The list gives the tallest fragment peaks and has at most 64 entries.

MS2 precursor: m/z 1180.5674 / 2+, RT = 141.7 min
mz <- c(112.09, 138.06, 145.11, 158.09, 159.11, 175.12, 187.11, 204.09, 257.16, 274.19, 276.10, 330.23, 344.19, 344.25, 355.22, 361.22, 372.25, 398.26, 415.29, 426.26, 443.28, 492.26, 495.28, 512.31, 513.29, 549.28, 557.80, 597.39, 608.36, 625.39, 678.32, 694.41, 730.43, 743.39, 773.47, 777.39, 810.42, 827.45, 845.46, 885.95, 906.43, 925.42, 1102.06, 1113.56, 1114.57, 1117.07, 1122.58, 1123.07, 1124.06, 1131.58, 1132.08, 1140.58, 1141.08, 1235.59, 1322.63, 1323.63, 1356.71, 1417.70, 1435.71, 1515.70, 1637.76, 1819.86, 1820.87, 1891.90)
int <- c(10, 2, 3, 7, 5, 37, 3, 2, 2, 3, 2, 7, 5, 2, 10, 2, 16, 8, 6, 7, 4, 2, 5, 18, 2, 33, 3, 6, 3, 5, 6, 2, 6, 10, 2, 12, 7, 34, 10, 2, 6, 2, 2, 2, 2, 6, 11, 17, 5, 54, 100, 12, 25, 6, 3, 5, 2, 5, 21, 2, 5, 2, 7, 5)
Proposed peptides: {"(+144.10)-ARAS(+79.97)LSDLSSLEEVEGMSVR": "95%"}
Modified residues: an iTRAQ 4-plex tag on the N-terminus and phosphorylation on S4
Theoretical neutral mass: 2359.1212 Da
Explained intensity: 73%
Bonds covered: 14 of 19
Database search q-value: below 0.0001
Protein: E3 ubiquitin-protein ligase RNF34 (Rnf34, Q99KR6)
Order not shown by the fragments: A1-R2, S4-L5, S6-D7, S10-E12
Labelled peaks: imm(R-NH3) (112.09), whole tag (145.11), y1-NH3 (158.09), SV-CO internal (159.11), y1 (175.12), SV internal (187.11), y2-NH3 (257.16), y2 (274.19), GMS internal (276.10), y3-NH3 (344.19), a2 (344.25), b2-NH3 (355.22), y3 (361.22), b2 (372.25), a3 (415.29), b3-NH3 (426.26), b3 (443.28), y4 (492.26), b4-H3PO4 (512.31), y5 (549.28), b10-H3PO4(2+) (557.80), b5-H3PO4 (625.39), y6 (678.32), b13-H3PO4(2+) (743.39), y7 (777.39), b7-H3PO4 (827.45), b16-H3PO4(2+) (885.95), y8 (906.43), b7 (925.42), prec-H3PO4(2+) (1131.58), prec-H3PO4(2+) isotope (1132.08), y11 (1235.59), y12 (1322.63), y13-H2O (1417.70), y13 (1435.71), y15 (1637.76), y17-H3PO4 (1819.86)

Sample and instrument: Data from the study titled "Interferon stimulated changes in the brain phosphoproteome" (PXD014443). Organism(s): Mus musculus. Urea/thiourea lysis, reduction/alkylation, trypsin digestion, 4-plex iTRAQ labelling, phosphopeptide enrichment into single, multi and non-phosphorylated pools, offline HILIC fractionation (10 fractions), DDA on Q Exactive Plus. Conditions of this sample: material: primary astrocytes; extract: singly phosphorylated peptides; fraction: 2. Cleaved with trypsin.